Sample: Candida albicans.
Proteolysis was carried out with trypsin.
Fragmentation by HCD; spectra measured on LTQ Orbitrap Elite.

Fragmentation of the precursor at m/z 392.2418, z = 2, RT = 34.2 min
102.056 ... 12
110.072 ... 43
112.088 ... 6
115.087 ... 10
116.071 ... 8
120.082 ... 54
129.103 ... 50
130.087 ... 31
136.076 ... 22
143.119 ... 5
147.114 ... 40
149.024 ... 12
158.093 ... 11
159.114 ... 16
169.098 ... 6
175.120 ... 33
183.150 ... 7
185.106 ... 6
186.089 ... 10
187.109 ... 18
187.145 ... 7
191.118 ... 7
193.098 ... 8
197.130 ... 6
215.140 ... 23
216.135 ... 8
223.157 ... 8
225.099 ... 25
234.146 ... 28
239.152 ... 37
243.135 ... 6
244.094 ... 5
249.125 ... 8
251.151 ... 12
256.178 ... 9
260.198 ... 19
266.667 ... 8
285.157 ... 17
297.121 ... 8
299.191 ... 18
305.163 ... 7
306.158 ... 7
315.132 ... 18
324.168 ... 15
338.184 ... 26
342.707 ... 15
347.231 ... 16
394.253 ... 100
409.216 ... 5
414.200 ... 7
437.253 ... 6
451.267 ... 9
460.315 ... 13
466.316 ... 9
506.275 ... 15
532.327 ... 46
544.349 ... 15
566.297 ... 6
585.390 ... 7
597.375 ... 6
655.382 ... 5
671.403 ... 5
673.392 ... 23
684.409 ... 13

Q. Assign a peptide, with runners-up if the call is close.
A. VSHLLSK (confidence 99%)

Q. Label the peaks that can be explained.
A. 129.103 y1-H2O | 532.327 b5-H2O | 110.072 immonium H | 147.114 y1 | 130.087 y1-NH3 | 234.146 y2 | 338.184 int SHL | 187.109 b2 | 299.191 y5²⁺ | 159.114 a2 | 347.231 y3 | 324.168 b3 | 342.707 y6²⁺ | 684.409 y6 | 460.315 y4 | 451.267 int SHLL | 216.135 y2-H2O | 266.667 b5-H2O²⁺ | 306.158 b3-H2O | 437.253 b4 | 597.375 y5 | 169.098 b2-H2O

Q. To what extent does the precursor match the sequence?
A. Using the theoretical m/z of 392.2398, one obtains an error of +5.1 ppm.

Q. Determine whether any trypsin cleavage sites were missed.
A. None.

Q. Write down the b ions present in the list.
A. b2, b3 and b4.

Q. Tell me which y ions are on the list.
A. y1, y2, y3, y4, y5 and y6.